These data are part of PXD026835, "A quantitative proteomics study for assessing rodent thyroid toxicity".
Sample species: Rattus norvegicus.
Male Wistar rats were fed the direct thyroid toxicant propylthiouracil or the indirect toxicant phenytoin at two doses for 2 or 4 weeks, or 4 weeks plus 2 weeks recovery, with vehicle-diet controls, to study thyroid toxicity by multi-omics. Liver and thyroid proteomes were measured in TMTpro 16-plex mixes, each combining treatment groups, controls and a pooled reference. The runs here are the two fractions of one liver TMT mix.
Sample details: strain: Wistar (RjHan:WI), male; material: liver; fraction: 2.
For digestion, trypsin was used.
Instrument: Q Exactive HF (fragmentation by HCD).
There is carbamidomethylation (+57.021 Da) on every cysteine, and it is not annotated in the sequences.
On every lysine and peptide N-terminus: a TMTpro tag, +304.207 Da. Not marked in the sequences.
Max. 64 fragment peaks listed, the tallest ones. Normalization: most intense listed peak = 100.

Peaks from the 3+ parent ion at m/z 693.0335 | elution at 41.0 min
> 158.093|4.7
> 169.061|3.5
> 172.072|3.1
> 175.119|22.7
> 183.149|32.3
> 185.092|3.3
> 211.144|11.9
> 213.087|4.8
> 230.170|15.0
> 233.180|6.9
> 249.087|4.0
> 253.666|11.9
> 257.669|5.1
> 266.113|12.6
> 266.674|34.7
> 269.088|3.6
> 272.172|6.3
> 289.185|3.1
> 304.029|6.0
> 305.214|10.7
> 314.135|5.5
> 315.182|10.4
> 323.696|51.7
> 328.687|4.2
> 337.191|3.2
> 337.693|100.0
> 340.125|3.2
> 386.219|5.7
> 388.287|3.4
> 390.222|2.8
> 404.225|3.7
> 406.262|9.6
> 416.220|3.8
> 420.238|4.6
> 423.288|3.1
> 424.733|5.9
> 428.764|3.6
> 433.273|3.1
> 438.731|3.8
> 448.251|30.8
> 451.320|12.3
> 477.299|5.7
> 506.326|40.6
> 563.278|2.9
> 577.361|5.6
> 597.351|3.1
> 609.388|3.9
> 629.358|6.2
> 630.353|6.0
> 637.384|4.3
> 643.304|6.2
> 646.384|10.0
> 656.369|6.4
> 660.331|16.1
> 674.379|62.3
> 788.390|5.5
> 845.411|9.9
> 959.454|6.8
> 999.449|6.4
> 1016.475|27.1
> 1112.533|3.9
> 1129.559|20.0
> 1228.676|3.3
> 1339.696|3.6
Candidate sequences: {"TM[Oxidation]ANPIIGNGGAPDTTAR": "fairly high"}
Calculated mass: 2076.0594 Da | Precursor mass error: +9.2 ppm | Bonds covered: 11 of 17 | Neutral mass: 2076.079 Da
Assigned peaks:
674.379,b4-CH4SO
448.251,y4
1016.475,y11
175.119,y1
1129.559,y12
660.331,y6
305.214,whole tag
845.411,y9
406.262,b1
959.454,y10
999.449,y11-NH3
643.304,y6-NH3
314.135,int(PDT)
788.390,y8
158.093,y1-NH3
1112.533,y12-NH3
1339.696,y14
563.278,y5